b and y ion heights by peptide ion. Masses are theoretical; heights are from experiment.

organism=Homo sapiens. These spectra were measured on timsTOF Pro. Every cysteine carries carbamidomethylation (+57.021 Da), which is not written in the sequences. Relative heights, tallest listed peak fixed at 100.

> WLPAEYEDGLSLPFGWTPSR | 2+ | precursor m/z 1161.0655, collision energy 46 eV
[
- 300.171|69 b2
- 359.204|41 y3
- 460.251|24 y4
- 468.261|6 b4
- 597.303|22 b5
- 646.331|44 y5
- 703.352|42 y6
- 760.366|42 b6
- 850.421|23 y7
- 889.409|26 b7
- 947.473|100 y8
- 1004.436|25 b8
- 1060.557|13 y9
- 1061.457|18 b9
- 1147.589|11 y10
- 1174.542|19 b10
- 1261.573|30 b11
- 1317.695|28 y12
- 1374.658|22 b12
- 1432.722|10 y13
- 1618.779|8 b14
]

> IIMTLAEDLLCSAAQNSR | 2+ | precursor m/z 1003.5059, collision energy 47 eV
[
- 358.216|47 b3
- 376.194|100 y3
- 459.264|59 b4
- 575.290|61 y5
- 733.359|71 y7
- 887.454|39 b8
- 893.389|49 y8
- 1000.538|21 b9
- 1006.473|52 y9
- 1119.557|40 y10
- 1234.584|44 y11
- 1363.627|37 y12
]

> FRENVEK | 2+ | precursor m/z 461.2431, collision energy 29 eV
[
- 304.177|56 b2
- 375.224|58 y3
- 433.219|43 b3
- 547.262|100 b4
- 618.309|82 y5
- 646.331|70 b5
- 774.410|74 y6
- 775.373|42 b6
]

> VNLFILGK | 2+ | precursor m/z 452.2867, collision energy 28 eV
[
- 317.218|35 y3
- 430.302|100 y4
- 474.271|36 b4
- 577.371|65 y5
- 690.455|29 y6
- 804.498|41 y7
]

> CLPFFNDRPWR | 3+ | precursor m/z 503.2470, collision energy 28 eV
[
- 274.122|48 b2
- 458.251|28 y3
- 495.749|82 y7(2+)
- 569.283|65 y8(2+)
- 614.352|67 y4
- 617.809|100 y9(2+)
- 674.352|47 y10(2+)
- 843.422|53 y6
- 894.381|49 b7
- 990.490|13 y7
]

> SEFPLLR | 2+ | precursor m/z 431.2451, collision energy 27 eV
[
- 288.203|27 y2
- 401.287|43 y3
- 498.340|100 y4
- 645.408|48 y5
- 774.451|18 y6
]

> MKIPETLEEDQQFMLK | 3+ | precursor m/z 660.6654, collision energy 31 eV
[
- 260.143|100 b2
- 260.197|51 y2
- 373.227|88 b3
- 407.231|41 b7(2+)
- 470.280|36 b4
- 538.306|40 y4
- 599.322|36 b5
- 666.364|59 y5
- 794.423|33 y6
- 804.385|57 y13(2+)
- 813.454|28 b7
- 909.450|55 y7
- 1038.492|23 y8
- 1071.539|41 b9
- 1167.535|28 y9
]

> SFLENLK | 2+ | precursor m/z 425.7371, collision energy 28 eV
[
- 260.197|35 y2
- 348.192|10 b3
- 374.240|72 y3
- 503.282|37 y4
- 616.366|100 y5
- 763.435|52 y6
]

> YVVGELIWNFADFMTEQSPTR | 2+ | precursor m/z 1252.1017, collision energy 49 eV
[
- 419.229|56 b4
- 548.271|69 b5
- 588.310|41 y5
- 661.356|100 b6
- 717.353|92 y6
- 774.440|93 b7
- 818.400|97 y7
- 960.519|51 b8
- 1096.509|63 y9
- 1221.630|37 b10
- 1282.573|7 y11
- 1292.667|59 b11
- 1407.694|42 b12
- 1429.642|15 y12
]

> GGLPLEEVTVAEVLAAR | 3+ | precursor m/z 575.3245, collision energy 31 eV
[
- 317.193|49 y3
- 365.216|47 y7(2+)
- 430.277|33 y4
- 438.271|39 b5
- 529.346|48 y5
- 567.314|79 b6
- 658.388|36 y6
- 696.356|33 b7
- 729.425|100 y7
- 748.920|23 y14(2+)
- 828.494|55 y8
- 896.472|39 b9
- 929.541|29 y9
- 995.541|55 b10
- 1028.610|25 y10
- 1286.695|29 y12
]

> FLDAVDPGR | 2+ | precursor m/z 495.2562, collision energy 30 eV
[
- 329.193|98 y3
- 376.187|87 b3
- 444.220|9 y4
- 447.224|86 b4
- 543.289|52 y5
- 614.326|90 y6
- 729.353|100 y7
- 842.437|63 y8
]

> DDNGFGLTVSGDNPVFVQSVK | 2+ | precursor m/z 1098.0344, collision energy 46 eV
[
- 246.181|70 y2
- 333.213|57 y3
- 461.272|100 y4
- 549.194|84 b5
- 560.340|43 y5
- 707.409|68 y6
- 719.299|62 b7
- 820.347|59 b8
- 903.530|41 y8
- 1006.448|14 b10
- 1017.573|54 y9
- 1132.600|34 y10
- 1189.621|59 y11
- 1276.653|25 y12
- 1375.722|14 y13
- 1476.769|31 y14
- 1646.875|18 y16
]

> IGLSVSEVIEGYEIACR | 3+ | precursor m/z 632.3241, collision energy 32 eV
[
- 335.150|40 y2
- 371.229|44 b4
- 406.187|85 y3
- 406.192|27 y6(2+)
- 470.297|18 b5
- 519.271|16 y4
- 648.313|45 y5
- 686.372|33 b7
- 785.440|23 b8
- 811.377|27 y6
- 868.398|100 y7
- 898.524|23 b9
- 997.441|70 y8
- 1110.525|43 y9
- 1376.694|14 b13
- 1425.668|24 y12
]